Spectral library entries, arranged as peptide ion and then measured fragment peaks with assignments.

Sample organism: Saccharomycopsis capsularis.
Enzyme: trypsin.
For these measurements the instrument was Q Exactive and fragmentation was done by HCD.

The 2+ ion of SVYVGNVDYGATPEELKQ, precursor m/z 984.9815
100.1774, 5
110.0713, 11
129.1018, 9
136.0753, 100 [Imm-Y]
147.1130, 9
159.1128, 17 [a2]
172.0711, 5 [int. GN]
187.1074, 25 [b2]
227.1017, 9 [int. PE]
235.1441, 25 [int. VY-CO]
240.9627, 5
254.1099, 6
257.1612, 7
258.1450, 7 [y2-NH3]
263.1389, 18 [int. VY]
275.1703, 11 [y2]
305.1484, 20
325.1863, 8
332.1597, 11 [b3-H2O]
341.1437, 6
350.1702, 43 [b3]
356.1425, 14 [int. PEE]
388.2563, 7 [y3]
389.1848, 5
469.2264, 8 [int. PEEL]
486.2500, 6
488.2496, 8 [b5-H2O]
517.3007, 6 [y4]
719.3630, 6 [b7]
743.3914, 40 [y6]
821.9424, 5
844.4312, 14 [y7]
915.4620, 8 [y8]
927.9823, 7
972.4913, 13 [y9]
1135.5417, 7 [y10]
1250.5778, 10 [y11]
1349.6378, 6 [y12]
1954.4025, 7
Confidence: 99%